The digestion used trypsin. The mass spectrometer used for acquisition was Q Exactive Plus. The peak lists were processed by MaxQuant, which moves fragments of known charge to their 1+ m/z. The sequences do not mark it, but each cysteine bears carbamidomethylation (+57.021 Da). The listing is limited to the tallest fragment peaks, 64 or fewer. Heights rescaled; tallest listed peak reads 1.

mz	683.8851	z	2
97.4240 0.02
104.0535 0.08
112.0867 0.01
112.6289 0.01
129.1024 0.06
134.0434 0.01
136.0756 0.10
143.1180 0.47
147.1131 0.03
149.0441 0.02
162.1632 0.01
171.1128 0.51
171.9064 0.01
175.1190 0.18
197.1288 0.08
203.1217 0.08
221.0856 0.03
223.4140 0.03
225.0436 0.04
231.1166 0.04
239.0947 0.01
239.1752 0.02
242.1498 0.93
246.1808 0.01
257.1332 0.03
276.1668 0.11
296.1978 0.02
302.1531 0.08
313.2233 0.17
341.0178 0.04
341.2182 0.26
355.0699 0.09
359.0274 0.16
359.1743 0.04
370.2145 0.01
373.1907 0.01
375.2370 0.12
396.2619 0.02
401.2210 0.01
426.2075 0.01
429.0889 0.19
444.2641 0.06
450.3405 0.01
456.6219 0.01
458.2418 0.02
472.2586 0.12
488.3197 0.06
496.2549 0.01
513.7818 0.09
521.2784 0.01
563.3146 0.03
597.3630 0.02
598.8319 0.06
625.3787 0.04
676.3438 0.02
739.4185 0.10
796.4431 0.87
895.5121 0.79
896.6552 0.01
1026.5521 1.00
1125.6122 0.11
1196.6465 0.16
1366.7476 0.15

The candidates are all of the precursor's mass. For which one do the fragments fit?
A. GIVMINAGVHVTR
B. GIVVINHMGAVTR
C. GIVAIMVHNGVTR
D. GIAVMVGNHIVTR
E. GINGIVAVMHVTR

D - GIAVMVGNHIVTR.

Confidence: 0.99
Peak identities: 175.12: y1, 276.17: y2, 375.24: y3, 488.32: y4, 625.38: y5, 739.42: y6, 370.21: y6^2, 796.44: y7, 895.51: y8, 1026.55: y9, 513.78: y9^2, 1125.61: y10, 563.31: y10^2, 598.83: y11^2, 171.11: b2, 242.15: b3, 341.22: b4, 472.26: b5, 143.12: a2, 313.22: a4, 444.26: a5, 203.12: internal-VM-CO, 231.12: internal-VM, 302.15: internal-AVM, 401.22: internal-AVMV, 104.05: immonium M, 112.09: immonium R-NH3